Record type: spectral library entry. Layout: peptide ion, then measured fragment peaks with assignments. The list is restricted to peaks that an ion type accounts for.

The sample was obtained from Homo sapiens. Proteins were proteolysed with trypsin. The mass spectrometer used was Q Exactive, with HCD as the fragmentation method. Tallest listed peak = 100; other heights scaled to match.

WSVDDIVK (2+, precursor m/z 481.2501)
129.102	17	y1-H2O
130.085	19	y1-NH3
147.112	31	y1
159.091	100	imm(W)
159.112	14	internal SV-CO
187.107	21	internal SV
215.103	8	internal VD
231.060	4	internal DD
246.124	4	a2
246.180	15	y2
274.118	7	b2
330.129	9	internal VDD
344.144	5	internal DDI
359.265	6	y3
417.159	13	internal SVDD
443.210	3	internal VDDI
472.738	50	precursor-NH3^2+
474.293	3	y4
589.314	12	y5
688.382	15	y6
775.417	34	y7
How sure: 0.99

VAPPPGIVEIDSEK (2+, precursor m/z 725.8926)
129.102	5	y1-H2O
130.086	4	y1-NH3
141.102	1	internal AP-CO
143.118	4	a2
147.112	5	y1
155.081	7	internal PG
167.117	3	internal PP-CO
169.096	1	internal AP
171.112	4	b2
195.112	4	internal PP
229.117	2	internal VE
240.170	2	a3
252.133	1	internal PPG
258.144	2	y2-H2O
268.164	6	b3
276.155	1	y2
337.223	2	a4
363.186	5	y3
365.215	3	b4
367.232	1	internal PGIV
464.284	1	internal PPGIV
478.211	2	y4
496.278	3	internal PGIVE
543.785	7	y10^2+
591.295	2	y5
592.311	27	y11^2+
640.838	100	y12^2+
720.344	3	y6
819.407	4	y7
989.518	4	y9
1086.564	13	y10
1183.617	8	y11
1280.663	2	y12
How sure: 0.99

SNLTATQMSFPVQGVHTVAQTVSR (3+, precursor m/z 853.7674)
110.071	49	imm(H)
120.080	32	imm(F)
155.080	13	internal TA-H2O
169.133	18	internal PV-CO
173.091	10	internal TA
174.086	8	a2
175.118	25	y1
185.055	10	b2-NH3
197.128	15	internal PV
202.082	100	b2
212.102	9	internal TQ-H2O
230.112	16	internal TQ
315.166	29	b3
325.186	11	internal PVQ
398.201	14	b4-H2O
399.190	12	b4-NH3
416.214	21	b4
469.239	22	b5-H2O
487.253	15	b5
570.285	9	b6-H2O
588.297	11	b6
661.362	19	y6
698.344	8	b7-H2O
716.355	12	b7
739.904	53	y14^2+
760.431	15	y7
813.440	32	y15^2+
847.402	17	b8
847.769	37	precursor-H2O^3+
848.100	65	precursor-NH3^3+
856.952	45	y16^2+
861.473	21	y8
922.474	49	y17^2+
977.991	10	y18-NH3^2+
986.502	25	y18^2+
998.533	31	y9
1037.030	47	y19^2+
1072.548	32	y20^2+
1123.076	30	y21^2+
1154.614	22	y11
1282.689	12	y12
1381.748	8	y13
1478.788	35	y14
How sure: 0.99

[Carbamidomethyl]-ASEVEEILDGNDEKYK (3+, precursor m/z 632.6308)
129.102	60	y1-H2O
136.075	32	imm(Y)
147.113	20	y1
188.103	20	a2
198.088	19	b2-H2O
201.123	34	internal EV-CO
216.098	67	b2
217.082	26	internal SE
229.118	47	internal EV
259.092	46	internal EE
310.175	17	y2
327.128	36	b3-H2O
345.139	31	b3
358.160	29	internal EVE
438.268	18	y3
444.208	20	b4
626.623	67	precursor-H2O^3+
702.290	23	b6
717.837	18	y12-H2O^2+
726.843	36	y12^2+
776.384	58	y13^2+
840.899	100	y14^2+
853.394	30	y7
884.416	60	y15^2+
968.430	47	y8
1081.517	38	y9
How sure: 0.85

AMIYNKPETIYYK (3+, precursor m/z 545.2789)
129.102	38	y1-H2O
130.086	8	y1-NH3
136.075	51	imm(Y)
147.112	15	y1
175.089	79	a2
203.084	51	b2
209.091	8	internal PE-H2O
227.100	5	internal PE
243.143	9	internal NK
249.159	12	internal IY-CO
277.154	7	internal IY
278.112	6	internal YN
310.138	4	internal PET-H2O
310.176	10	y2
316.168	7	b3
328.148	11	internal PET
391.196	2	internal IYN
406.206	3	internal YNK
441.232	3	internal PETI
457.235	3	y7^2+
473.238	8	y3
477.920	15	y11^3+
521.280	5	y8^2+
521.601	4	y12^3+
578.303	11	y9^2+
604.296	3	internal PETIY
651.323	4	y10-NH3^2+
659.835	52	y10^2+
687.366	3	y5
707.869	2	y11-NH3^2+
716.376	100	y11^2+
781.895	5	y12^2+
913.460	36	y7
1041.556	4	y8
1155.608	5	y9
How sure: 0.99